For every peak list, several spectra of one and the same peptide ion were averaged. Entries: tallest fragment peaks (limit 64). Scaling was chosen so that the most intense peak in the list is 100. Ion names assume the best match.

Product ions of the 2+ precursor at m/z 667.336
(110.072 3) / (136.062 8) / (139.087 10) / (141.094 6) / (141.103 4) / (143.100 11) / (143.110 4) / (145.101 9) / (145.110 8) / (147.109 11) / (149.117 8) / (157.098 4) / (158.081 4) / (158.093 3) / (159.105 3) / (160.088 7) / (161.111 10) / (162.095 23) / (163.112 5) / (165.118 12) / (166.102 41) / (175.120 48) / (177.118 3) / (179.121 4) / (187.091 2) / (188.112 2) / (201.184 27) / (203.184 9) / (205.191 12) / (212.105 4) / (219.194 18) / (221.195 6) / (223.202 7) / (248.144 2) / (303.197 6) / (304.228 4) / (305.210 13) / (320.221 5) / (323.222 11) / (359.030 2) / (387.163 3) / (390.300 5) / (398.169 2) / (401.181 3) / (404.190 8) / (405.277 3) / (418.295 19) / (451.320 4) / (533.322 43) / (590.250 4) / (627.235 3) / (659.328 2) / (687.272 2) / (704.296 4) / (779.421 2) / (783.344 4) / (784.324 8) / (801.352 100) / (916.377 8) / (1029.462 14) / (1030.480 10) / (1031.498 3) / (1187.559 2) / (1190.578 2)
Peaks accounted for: 175.120 -> y1+ +R, 404.190 -> y3+ +ND, 590.250 -> y5+ +GE, 704.296 -> y6+ +N, 801.352 -> y7+ +P, 401.181 -> y7++, 916.377 -> y8+ +D, 418.295 -> b1+ +(itraq8)-I, 533.322 -> b2+ +D, 158.093 -> y1-NH3+, 387.163 -> y3-NH3+, 687.272 -> y6-NH3+, 783.344 -> y7-H2O+, 784.324 -> y7-NH3+, 390.300 -> a1+, 212.105 -> int. PN, 398.169 -> int. PNGE, 627.235 -> int. PNGEND, 305.210 -> cleaved tag
Peptide: (itraq8)-IDPNGENDR
Confidence in the match: 99%
Formula: C47[13C]7H88N17[15N]O21
Calculated mass: 1332.6577 Da
Protein: NADH-quinone oxidoreductase subunit B (nuoB, P0AFC7)
Protein positions: 8-16
Protein's organism: Escherichia coli

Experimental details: The specimen is from Escherichia coli. Fragmentation = HCD.